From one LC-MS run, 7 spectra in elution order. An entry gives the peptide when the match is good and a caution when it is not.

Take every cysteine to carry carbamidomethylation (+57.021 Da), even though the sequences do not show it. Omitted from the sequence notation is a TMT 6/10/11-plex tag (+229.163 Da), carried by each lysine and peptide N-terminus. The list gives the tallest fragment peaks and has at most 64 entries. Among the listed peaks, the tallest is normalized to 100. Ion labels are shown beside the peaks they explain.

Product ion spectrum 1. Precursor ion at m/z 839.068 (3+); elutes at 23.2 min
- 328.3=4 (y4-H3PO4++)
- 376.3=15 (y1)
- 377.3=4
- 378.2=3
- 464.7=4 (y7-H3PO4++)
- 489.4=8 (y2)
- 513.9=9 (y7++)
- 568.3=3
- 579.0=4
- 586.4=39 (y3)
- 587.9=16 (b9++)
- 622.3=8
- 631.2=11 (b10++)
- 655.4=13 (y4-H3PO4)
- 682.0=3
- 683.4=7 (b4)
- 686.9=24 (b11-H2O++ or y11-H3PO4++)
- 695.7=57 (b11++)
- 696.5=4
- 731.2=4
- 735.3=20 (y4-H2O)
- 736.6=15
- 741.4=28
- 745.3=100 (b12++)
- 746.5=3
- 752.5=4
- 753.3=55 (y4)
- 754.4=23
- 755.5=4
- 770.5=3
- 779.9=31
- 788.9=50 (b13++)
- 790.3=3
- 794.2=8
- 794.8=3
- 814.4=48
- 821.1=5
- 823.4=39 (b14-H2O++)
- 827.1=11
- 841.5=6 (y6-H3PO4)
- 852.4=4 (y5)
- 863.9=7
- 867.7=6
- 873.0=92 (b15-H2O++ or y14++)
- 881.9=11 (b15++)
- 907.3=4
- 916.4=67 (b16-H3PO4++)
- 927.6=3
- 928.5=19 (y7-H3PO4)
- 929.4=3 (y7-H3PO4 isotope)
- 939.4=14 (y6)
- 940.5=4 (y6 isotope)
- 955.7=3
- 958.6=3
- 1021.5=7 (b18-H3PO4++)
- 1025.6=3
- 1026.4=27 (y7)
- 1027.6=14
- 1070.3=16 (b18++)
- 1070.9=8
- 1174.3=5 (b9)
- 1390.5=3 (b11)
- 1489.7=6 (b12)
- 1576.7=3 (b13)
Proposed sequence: NHSDSSTSESEVSSVS(ph)PLK - secure
Share of listed intensity explained: 74%
Backbone bonds with an ion: 11 of 18
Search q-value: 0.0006
Measured neutral mass: 2514.182 Da
Residues whose order the peaks leave open: N1-D4, S5-E9

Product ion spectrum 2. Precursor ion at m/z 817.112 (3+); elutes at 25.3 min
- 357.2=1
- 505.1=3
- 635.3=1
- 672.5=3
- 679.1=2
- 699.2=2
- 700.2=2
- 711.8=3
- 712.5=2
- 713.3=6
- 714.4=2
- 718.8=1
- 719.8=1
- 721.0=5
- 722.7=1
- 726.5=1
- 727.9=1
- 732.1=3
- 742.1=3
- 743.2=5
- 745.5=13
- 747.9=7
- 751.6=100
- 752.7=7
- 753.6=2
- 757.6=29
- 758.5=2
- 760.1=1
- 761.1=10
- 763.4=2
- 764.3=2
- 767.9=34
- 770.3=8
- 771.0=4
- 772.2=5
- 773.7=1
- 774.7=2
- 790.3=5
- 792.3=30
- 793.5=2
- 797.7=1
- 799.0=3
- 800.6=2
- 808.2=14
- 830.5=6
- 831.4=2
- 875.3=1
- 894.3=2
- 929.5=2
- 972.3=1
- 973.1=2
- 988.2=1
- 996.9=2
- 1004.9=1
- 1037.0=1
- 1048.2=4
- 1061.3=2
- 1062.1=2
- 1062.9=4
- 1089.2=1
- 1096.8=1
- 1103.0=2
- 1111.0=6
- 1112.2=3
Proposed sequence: none found
Measured neutral mass: 2448.314 Da

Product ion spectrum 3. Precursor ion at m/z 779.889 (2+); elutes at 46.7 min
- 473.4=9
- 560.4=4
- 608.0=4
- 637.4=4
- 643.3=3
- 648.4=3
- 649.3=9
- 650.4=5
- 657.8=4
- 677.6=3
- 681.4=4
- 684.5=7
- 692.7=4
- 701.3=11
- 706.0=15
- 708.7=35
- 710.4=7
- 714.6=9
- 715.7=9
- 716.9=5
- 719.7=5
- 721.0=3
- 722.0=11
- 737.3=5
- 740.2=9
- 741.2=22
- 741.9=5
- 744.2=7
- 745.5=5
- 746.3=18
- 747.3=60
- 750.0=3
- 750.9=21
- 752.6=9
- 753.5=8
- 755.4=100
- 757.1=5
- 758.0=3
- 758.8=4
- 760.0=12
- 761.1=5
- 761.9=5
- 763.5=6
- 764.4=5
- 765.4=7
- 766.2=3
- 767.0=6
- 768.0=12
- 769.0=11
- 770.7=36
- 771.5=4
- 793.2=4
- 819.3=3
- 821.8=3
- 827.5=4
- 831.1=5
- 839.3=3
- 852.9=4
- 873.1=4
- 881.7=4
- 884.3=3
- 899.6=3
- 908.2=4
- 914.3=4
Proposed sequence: none found
Measured neutral mass: 1557.763 Da

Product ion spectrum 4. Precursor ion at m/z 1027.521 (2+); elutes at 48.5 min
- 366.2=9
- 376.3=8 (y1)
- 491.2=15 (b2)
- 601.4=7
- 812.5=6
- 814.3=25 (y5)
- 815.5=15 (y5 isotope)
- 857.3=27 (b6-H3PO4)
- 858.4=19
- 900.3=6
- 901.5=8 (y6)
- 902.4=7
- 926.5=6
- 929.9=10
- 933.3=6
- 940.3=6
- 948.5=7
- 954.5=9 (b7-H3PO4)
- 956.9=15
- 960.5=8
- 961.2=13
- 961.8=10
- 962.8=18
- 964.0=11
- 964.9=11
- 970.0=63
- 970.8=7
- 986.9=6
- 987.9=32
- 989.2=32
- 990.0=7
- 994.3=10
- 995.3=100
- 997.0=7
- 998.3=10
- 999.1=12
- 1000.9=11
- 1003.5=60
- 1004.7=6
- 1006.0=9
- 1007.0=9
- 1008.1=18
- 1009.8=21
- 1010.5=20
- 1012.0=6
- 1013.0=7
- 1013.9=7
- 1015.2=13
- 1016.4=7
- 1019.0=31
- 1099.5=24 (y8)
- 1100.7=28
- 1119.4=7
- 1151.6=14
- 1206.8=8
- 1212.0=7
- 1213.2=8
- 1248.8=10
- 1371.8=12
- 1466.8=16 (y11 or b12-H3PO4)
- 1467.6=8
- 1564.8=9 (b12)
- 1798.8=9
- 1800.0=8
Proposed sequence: TCPSLS(ph)PTSPLNNK - favoured; TCPS(ph)LSPTSPLNNK - outside chance
The fragments leave the site open.
Measured neutral mass: 2053.027 Da

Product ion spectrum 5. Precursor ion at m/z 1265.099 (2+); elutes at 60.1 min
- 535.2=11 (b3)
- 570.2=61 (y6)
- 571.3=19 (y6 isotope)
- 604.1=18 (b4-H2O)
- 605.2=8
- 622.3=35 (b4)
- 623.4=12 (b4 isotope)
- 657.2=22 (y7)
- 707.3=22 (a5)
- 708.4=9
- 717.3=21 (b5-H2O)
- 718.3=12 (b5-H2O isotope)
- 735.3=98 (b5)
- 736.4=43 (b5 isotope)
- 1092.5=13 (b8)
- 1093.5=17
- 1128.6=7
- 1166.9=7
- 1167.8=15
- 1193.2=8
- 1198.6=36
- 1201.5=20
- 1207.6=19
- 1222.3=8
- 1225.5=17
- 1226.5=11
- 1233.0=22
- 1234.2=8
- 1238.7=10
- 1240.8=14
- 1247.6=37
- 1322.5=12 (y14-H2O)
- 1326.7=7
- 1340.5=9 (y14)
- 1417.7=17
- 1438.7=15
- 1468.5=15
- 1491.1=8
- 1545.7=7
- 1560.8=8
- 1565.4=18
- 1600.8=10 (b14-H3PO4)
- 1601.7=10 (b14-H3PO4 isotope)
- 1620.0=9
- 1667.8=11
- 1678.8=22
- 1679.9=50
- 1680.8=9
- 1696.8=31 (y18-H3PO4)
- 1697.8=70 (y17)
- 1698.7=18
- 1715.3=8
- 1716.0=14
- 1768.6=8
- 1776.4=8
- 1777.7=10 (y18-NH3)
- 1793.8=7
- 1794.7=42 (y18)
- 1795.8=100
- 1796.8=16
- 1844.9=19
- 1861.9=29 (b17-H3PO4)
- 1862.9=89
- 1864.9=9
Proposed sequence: SMSSIPPYPASS(ph)LASSSPPGSGR - uncertain; SMSSIPPYPAS(ph)SLASSSPPGSGR - outside chance; SMSSIPPYPASSLASS(ph)SPPGSGR - outside chance
The fragments leave the site open.
Measured neutral mass: 2528.183 Da

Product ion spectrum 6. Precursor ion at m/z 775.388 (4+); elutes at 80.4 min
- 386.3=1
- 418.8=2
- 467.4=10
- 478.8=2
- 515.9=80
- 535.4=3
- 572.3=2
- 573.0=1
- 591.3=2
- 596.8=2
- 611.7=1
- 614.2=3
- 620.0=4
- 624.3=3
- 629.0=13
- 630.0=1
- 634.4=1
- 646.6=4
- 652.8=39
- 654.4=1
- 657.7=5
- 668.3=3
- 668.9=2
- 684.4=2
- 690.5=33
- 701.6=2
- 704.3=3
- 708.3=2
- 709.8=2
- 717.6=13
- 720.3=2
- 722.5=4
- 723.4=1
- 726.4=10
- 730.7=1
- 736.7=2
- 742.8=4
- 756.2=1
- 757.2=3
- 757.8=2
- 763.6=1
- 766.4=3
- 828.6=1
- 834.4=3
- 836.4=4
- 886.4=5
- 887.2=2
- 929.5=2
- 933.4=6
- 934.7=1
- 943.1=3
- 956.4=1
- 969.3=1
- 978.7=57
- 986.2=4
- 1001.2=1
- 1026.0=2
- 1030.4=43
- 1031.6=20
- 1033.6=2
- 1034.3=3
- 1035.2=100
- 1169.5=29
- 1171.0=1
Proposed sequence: none found
Measured neutral mass: 3097.523 Da

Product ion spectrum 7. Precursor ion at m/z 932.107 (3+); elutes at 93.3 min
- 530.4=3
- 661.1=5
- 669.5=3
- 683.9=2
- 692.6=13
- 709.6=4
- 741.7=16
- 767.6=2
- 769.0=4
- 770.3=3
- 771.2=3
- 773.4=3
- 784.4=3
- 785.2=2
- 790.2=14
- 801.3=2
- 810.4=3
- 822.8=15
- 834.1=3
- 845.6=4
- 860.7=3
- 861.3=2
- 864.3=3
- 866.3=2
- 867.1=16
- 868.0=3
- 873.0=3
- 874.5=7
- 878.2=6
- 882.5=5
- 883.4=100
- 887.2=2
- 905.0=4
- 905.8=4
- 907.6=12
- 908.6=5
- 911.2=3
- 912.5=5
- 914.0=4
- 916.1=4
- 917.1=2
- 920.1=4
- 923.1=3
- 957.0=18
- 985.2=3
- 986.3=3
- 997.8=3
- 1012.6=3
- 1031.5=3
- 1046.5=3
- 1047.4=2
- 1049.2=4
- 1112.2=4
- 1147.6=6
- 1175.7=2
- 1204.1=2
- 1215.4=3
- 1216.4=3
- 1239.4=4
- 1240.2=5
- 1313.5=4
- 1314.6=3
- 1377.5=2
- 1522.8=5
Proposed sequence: unassigned
Measured neutral mass: 2793.299 Da

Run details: The sample material stems from Homo sapiens. Recorded for this sample: strain: HEK293T; material: cells; extract: phosphopeptide enrichment (Fe-NTA); fraction: 6. Proteins were proteolysed with trypsin. Fragmentation: CID; instrument: Orbitrap Fusion Lumos. Fragment m/z values are accurate only to about 0.5.